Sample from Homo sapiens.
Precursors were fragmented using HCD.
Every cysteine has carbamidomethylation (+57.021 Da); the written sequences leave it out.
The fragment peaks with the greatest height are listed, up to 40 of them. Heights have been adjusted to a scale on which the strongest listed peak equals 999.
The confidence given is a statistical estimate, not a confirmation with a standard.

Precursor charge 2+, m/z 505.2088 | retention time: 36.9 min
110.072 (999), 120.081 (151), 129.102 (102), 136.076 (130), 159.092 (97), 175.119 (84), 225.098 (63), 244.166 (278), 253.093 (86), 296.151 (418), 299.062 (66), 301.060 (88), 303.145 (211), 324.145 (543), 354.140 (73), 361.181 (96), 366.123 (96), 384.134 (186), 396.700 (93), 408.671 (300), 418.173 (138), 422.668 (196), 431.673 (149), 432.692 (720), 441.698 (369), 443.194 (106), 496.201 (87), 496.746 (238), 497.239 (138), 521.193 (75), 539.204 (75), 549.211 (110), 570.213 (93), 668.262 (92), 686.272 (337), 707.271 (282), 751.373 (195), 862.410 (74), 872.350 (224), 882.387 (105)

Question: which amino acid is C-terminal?
F, that is, phenylalanine.

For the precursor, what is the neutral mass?
1008.403 Da; that is (m/z − 1.00728) times 2.

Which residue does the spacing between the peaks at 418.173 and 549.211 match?
Taking the difference yields 131.038, in agreement with methionine (M), residue mass 131.040.

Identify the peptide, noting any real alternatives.
HWHMDHF (almost certain)

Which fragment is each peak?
[(110.072, "immonium H"), (120.081, "immonium F"), (159.092, "immonium W"), (225.098, "internal DH-CO"), (253.093, "internal DH"), (296.151, "a2"), (303.145, "y2"), (324.145, "b2"), (354.140, "b5++"), (384.134, "internal HMD"), (418.173, "y3"), (422.668, "b6++"), (443.194, "b3-H2O"), (496.201, "p-H2O++"), (521.193, "internal HMDH"), (549.211, "y4"), (570.213, "internal WHMD"), (668.262, "y5-H2O"), (686.272, "y5"), (707.271, "b5"), (872.350, "y6")]

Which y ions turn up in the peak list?
y2, y3, y4, y5 and y6.

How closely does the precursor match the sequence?
The mass error is +0.6 ppm, as the calculated m/z is 505.2085.

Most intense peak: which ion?
For m/z 110.072, the assignment is immonium H: the immonium ion of histidine.